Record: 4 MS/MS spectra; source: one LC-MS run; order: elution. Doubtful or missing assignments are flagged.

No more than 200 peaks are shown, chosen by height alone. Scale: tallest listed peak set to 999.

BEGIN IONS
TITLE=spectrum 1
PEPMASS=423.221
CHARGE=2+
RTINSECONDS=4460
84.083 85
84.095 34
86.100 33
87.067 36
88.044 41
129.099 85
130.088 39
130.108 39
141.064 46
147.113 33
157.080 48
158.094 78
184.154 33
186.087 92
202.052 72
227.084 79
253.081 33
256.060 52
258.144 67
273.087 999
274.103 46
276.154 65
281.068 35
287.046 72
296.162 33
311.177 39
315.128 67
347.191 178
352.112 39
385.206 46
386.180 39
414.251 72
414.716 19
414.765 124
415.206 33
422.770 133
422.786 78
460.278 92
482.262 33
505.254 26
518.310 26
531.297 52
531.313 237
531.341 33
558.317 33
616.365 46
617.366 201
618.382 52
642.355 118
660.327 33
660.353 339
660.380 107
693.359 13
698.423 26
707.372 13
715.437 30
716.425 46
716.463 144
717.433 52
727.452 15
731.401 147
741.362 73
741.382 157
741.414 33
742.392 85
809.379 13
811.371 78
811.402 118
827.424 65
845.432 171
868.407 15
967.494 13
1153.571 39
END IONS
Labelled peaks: 147.11 is y1, 276.15 is y2, 347.19 is y3, 460.28 is y4, 531.31 is y5, 660.35 is y6, 731.40 is y7, 186.09 is b2, 315.13 is b3, 130.09 is y1-NH3, 258.14 is y2-H2O, 642.36 is y6-H2O, 158.09 is a2, 414.72 is precursor-NH3++, 845.43 is precursor, 385.21 is int. AEAI
Peptide call: NAEAIAEK
Posterior probability: 0.99
Modifications: none
Formula: C35H60N10O14
Explained intensity: 30%
Backbone bonds with an ion: 7 of 7
Protein: Flavodoxin (fldA, O25776)

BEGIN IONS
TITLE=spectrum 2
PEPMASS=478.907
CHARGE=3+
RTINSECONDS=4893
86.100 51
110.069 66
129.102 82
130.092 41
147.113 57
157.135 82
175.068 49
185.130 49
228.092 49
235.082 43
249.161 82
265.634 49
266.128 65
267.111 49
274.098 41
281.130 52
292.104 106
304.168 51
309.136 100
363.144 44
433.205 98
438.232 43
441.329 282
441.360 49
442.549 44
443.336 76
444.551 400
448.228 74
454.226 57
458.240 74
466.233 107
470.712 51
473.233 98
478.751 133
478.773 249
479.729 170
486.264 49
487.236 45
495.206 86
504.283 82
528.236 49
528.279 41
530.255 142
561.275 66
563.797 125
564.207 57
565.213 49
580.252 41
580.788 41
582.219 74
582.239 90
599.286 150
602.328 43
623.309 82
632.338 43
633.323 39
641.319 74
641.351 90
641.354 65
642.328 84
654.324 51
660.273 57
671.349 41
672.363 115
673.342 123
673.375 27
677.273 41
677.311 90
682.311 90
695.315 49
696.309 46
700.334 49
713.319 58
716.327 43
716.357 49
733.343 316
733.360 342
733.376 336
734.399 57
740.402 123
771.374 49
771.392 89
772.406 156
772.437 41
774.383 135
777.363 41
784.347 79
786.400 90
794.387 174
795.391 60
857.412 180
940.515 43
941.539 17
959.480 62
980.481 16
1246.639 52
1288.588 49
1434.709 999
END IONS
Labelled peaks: 147.11 is y1, 504.28 is y4, 740.40 is y6, 940.52 is y8, 528.28 is y9++, 563.80 is y10++, 309.14 is b2, 582.22 is b5, 695.32 is b6, 794.39 is b7, 466.23 is b8++, 530.26 is b9++, 1288.59 is b11, 129.10 is y1-H2O, 486.26 is y4-H2O, 292.10 is b2-NH3, 363.14 is b3-NH3, 564.21 is b5-H2O, 677.31 is b6-H2O, 777.36 is b7-NH3, 473.23 is precursor-NH3+++, 1434.71 is precursor, 110.07 is H immonium, 795.39 is b7 iso1
Peptide call: NH[Carbamidomethyl]ADSLVHQTQK
Posterior probability: 0.50
Lower-ranked matches: [Carbamidomethyl]-NHADSLVHQTQK 0.35
Protein: Chaperone protein DnaK (dnaK, A0ABD6QWC7)

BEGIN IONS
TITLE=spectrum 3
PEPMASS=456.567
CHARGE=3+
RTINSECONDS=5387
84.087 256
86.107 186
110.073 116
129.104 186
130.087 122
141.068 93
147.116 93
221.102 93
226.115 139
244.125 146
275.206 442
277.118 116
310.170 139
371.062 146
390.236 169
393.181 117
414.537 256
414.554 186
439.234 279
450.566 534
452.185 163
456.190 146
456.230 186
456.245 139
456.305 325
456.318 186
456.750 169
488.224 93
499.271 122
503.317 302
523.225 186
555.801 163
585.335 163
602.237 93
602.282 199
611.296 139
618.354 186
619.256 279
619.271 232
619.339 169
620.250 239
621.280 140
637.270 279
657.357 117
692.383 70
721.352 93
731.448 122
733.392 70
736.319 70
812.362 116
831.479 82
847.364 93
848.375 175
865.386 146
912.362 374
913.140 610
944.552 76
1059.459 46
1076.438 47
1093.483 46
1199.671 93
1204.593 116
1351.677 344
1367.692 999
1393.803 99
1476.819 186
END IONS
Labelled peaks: 275.21 is y2, 390.24 is y3, 503.32 is y4, 618.35 is y5, 555.80 is y9++, 452.19 is b3, 523.23 is b4, 637.27 is b5, 865.39 is b7, 1093.48 is b9, 611.30 is b10++, 130.09 is y1-NH3, 619.26 is b5-H2O, 620.25 is b5-NH3, 847.36 is b7-H2O, 602.28 is b10-H2O++, 450.57 is precursor-H2O+++, 1367.69 is precursor, 456.25 is int. NLDL, 110.07 is H immonium
Peptide call: EQH[Carbamidomethyl]ANLDLDKK
Posterior probability: 0.60
Lower-ranked matches: [Carbamidomethyl]-EQHANLDLDKK 0.10

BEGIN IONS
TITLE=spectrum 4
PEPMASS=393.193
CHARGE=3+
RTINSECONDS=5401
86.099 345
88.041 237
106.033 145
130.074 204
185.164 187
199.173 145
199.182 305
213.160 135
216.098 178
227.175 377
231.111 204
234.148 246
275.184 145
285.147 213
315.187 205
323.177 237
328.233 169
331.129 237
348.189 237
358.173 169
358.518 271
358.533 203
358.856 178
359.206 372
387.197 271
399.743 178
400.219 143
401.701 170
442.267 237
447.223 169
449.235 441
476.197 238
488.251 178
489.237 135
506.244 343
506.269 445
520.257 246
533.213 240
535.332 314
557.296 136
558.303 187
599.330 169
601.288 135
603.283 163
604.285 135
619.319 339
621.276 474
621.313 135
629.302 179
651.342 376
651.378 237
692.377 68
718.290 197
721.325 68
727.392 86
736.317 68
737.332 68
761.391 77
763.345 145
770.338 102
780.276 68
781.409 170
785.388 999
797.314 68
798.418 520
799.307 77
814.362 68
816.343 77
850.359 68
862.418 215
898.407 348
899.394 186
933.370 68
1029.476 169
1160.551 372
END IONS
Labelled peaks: 234.15 is y2, 348.19 is y3, 449.24 is y4, 506.27 is y5, 621.28 is y6, 736.32 is y7, 850.36 is y8, 476.20 is y9++, 227.18 is b2, 442.27 is b4, 557.30 is b5, 488.25 is y5-H2O, 489.24 is y5-NH3, 603.28 is y6-H2O, 718.29 is y7-H2O, 199.18 is a2, 387.20 is precursor-H2O+++, 331.13 is int. TND, 86.10 is L/I immonium
Peptide call: LLTNDN[Deamidated]GTNSK
Posterior probability: 0.99
Modifications: deamidation on N6
Formula: C47H80N14O21
Explained intensity: 30%
Backbone bonds with an ion: 8 of 10

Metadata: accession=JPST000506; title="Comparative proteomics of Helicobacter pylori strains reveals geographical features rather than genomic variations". The sample: organism: Helicobacter pylori. The peptides result from digestion with trypsin.